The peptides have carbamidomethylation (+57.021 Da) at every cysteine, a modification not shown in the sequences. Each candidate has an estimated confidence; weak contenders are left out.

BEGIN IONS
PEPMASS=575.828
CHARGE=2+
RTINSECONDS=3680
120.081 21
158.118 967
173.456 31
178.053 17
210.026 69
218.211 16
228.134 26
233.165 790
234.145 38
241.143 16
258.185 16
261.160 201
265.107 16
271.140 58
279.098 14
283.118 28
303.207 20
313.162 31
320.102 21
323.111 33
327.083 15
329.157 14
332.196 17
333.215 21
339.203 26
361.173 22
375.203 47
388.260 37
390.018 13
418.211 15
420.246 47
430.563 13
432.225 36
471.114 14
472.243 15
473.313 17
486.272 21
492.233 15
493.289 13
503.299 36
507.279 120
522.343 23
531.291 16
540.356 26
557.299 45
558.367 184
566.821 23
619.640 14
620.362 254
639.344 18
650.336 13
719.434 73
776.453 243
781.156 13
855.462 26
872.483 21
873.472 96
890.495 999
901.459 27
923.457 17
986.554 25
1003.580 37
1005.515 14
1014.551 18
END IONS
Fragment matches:
120.08: immonium F
228.13: internal-IN
233.17: a2
234.15: y2
261.16: b2
271.14: internal-NGV
333.22: y3
361.17: internal-SSVS
375.20: b3
420.25: y4
432.23: b4
493.29: y10-H2O 2+
503.30: a5
507.28: y5
531.29: b5
566.82: precursor-H2O 2+
620.36: y6
719.43: y7
776.45: y8
872.48: y9-H2O
873.47: y9-NH3
890.50: y9
986.55: y10-NH3
1003.58: y10
Proposed peptide: FINGVLSSVSK
Match confidence: secure
Modifications: none; Molecular formula: C52H87N13O16; Theoretical neutral mass: 1149.6394 Da; Explained intensity: 62%; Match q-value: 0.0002; Residues the ladder does not order: S10-K11

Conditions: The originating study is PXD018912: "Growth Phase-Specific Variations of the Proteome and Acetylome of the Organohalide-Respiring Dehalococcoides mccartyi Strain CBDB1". The sample under study is from Dehalococcoides mccartyi CBDB1. Urea lysis with freeze/thaw and sonication, DTT/IAA, trypsin digestion, C18 desalting; acetyl-lysine peptides enriched with PTMScan antibody beads; nanoLC C18 100 min gradient, Orbitrap Fusion or Q Exactive HF, HCD data-dependent acquisition. The sample: strain: CBDB1; material: cells; medium: carbonate-buffered synthetic medium with acetate, hydrogen and 1,2,3-trichlorobenzene. Proteolytic enzyme: trypsin.